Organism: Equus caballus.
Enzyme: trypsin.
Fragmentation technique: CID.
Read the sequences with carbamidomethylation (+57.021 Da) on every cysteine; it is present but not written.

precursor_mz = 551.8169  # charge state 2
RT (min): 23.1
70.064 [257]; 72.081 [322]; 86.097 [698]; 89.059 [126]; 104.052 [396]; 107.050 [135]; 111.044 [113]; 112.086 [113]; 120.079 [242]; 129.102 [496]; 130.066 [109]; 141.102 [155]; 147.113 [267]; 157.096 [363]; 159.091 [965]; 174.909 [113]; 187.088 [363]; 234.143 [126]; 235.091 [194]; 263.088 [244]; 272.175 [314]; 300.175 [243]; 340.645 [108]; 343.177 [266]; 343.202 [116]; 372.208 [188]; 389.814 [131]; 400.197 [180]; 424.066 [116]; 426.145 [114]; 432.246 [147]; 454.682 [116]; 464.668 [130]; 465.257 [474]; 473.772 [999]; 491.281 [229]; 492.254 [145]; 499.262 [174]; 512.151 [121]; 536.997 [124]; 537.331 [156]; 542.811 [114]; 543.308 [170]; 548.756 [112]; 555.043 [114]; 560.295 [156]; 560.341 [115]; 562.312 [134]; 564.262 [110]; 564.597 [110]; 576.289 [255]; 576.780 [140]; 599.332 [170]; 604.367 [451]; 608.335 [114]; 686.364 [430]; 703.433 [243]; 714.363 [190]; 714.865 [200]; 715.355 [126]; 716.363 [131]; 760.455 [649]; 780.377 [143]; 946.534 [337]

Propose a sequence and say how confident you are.
GVWGVLSGLSK, probability 99%

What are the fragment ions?
immonium V = 72.081, immonium L/I = 86.097, a2 = 129.102, y1 = 147.113, b2 = 157.096, immonium W = 159.091, y2 = 234.143, b3 = 343.177, b4 = 400.197, y9-NH3++ = 465.257, y9++ = 473.772, y5 = 491.281, b5 = 499.262, precursor-H2O++ = 542.811, precursor-NH3++ = 543.308, y6 = 604.367, y7 = 703.433, y8 = 760.455, y9 = 946.534

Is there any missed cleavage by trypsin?
Count: 0.

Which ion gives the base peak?
For m/z 473.772, the assignment is y9++: the last 9 residues (WGVLSGLSK), charge 2+.